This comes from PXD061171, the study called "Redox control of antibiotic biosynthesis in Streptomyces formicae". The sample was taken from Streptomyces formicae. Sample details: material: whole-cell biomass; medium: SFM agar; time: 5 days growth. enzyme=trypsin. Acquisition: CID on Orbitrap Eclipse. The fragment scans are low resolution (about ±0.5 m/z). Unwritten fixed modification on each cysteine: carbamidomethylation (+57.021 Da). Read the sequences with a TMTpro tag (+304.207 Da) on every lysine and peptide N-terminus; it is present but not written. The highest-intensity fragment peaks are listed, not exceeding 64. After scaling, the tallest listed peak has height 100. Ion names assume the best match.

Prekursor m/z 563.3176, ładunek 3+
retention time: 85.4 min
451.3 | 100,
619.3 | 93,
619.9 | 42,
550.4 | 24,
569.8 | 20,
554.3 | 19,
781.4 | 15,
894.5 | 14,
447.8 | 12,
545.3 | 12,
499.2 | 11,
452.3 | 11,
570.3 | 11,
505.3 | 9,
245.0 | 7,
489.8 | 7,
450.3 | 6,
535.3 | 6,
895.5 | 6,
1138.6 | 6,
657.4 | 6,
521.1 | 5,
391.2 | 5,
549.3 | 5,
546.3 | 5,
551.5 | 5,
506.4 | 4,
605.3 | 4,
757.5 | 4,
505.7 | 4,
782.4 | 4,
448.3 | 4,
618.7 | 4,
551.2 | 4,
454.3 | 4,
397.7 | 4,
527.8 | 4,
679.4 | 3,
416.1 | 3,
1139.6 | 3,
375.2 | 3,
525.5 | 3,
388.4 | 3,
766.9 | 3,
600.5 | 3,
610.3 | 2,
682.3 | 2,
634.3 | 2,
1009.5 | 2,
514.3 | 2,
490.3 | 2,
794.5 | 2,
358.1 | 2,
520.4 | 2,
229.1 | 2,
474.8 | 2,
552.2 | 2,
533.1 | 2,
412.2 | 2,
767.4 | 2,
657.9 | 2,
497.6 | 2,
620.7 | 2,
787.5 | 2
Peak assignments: b4 2+ 391.2, y4 2+ 397.7, b5 2+ 447.8, y1 451.3, y5 2+ 454.3, b6 2+ 505.3, b2-H2O 549.3, y2 550.4, y2 isotope 551.2, b7 2+ 569.8, b8 2+ or y8 2+ 619.3, y3 679.4, b3 682.3, b4 781.4, b4 isotope 782.4, y4 794.5, b5 894.5, b5 isotope 895.5, b6 1009.5, b7 1138.6, b7 isotope 1139.6
Hits:
1. FDDVLDEVK (0.80)
2. FDDVIDEVK (0.20)
Leucine and isoleucine cannot be told apart here.
Measured neutral mass: 1686.931 Da